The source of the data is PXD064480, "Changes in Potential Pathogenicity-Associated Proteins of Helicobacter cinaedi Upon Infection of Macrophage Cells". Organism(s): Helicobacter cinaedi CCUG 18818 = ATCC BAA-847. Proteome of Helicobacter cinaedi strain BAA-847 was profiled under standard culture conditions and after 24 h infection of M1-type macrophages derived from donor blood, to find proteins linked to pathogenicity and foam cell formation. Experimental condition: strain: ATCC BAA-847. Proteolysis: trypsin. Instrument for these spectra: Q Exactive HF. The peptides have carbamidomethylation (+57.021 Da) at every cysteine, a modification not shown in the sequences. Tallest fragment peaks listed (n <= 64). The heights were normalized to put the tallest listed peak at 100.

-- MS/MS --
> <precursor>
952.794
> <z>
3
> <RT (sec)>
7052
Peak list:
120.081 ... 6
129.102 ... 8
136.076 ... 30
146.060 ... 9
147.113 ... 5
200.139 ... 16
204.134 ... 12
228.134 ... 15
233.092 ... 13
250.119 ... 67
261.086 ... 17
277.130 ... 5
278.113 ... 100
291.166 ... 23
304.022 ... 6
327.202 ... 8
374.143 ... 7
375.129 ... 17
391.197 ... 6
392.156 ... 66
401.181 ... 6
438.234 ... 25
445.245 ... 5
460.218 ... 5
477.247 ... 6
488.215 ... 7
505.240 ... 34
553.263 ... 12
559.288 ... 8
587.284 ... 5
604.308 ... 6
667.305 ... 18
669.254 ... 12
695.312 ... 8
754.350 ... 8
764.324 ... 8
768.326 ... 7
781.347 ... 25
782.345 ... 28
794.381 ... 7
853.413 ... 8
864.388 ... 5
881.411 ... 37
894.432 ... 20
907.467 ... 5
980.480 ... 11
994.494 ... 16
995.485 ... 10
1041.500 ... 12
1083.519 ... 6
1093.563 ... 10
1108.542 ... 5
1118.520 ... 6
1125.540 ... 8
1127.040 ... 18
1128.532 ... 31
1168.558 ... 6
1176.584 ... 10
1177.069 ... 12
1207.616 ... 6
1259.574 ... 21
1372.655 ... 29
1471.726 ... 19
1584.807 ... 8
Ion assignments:
147.113	y1
204.134	y2
291.166	y3
438.234	y4
553.263	y5
667.305	y6
781.347	y7
894.432	y8
1041.500	y9
1128.532	y10
1259.574	y11
1372.655	y12
1471.726	y13
1584.807	y14
1083.519	y20++
1127.040	y21++
278.113	b2
392.156	b3
505.240	b4
604.308	b5
129.102	y1-H2O
764.324	y7-NH3
1118.520	y21-NH3++
261.086	b2-NH3
374.143	b3-H2O
375.129	b3-NH3
488.215	b4-NH3
587.284	b5-NH3
250.119	a2
477.247	a4
200.139	internal NL-CO
228.134	internal NL
327.202	internal NLV
391.197	internal YNL
120.081	imm(F)
136.076	imm(Y)
Peptide: NYNLVSGGSENHLVLMSFLNNDFSGK, probability 0.99
Modified residues: none; Chemical formula: C125H190N34O41S; Bonds covered: 19 of 25; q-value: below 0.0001; Species: Helicobacter cinaedi; Neutral mass: 2855.360 Da